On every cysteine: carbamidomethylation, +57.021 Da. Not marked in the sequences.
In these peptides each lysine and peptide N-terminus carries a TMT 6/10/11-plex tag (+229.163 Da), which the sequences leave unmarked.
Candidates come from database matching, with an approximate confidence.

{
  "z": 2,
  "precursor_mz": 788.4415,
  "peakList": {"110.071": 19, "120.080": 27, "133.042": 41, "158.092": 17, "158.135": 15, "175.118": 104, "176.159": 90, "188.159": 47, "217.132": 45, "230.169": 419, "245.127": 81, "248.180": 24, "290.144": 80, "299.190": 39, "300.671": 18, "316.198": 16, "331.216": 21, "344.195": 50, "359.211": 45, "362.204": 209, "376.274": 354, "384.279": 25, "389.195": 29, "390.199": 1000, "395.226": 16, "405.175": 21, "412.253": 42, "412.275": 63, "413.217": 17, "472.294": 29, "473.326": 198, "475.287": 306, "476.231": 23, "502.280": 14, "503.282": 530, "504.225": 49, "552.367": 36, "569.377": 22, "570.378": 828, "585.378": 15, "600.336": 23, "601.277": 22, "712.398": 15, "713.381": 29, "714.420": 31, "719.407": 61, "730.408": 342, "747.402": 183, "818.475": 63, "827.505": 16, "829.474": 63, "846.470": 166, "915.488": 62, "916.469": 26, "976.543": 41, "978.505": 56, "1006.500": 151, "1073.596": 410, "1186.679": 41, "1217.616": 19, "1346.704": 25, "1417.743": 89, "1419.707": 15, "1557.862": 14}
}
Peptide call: CIPFVCPPK - confident, 99%
Mods: only the fixed ones; Elemental formula: C67[13C]8H120N14[15N]2O16S2; Calculated monoisotopic mass: 1574.8719 Da; Mass error: -2.2 ppm; Matched intensity: 84%; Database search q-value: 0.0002; Source protein: EGF-like domain-containing protein (NEMVEDRAFT_v1g182469, A7RVN4); Protein positions: 426-434; Taxon: Nematostella vectensis; Neutral mass: 1574.868 Da; Order not fixed by the main ion series: none
Explained peaks:
120.080: imm. F
133.042: imm. C(cam)
217.132: internal-PF-CO
230.169: tag ion
245.127: internal-PF
344.195: internal-PFV
362.204: a1
376.274: y1
390.199: b1
473.326: y2
475.287: a2
503.282: b2
504.225: internal-PFVC
552.367: y3-H2O
570.378: y3
600.336: b3
601.277: internal-PFVCP
712.398: y4-H2O
713.381: y4-NH3
719.407: a4
730.408: y4
747.402: b4
818.475: a5
829.474: y5
846.470: b5
976.543: y6
978.505: a6
1006.500: b6
1073.596: y7
1186.679: y8

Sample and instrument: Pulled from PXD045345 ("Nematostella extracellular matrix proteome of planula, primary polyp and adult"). The sample comes from Nematostella vectensis. Experimental condition: material: decellularized mesoglea (extracellular matrix). Proteins were digested with trypsin. Source instrument: Q Exactive.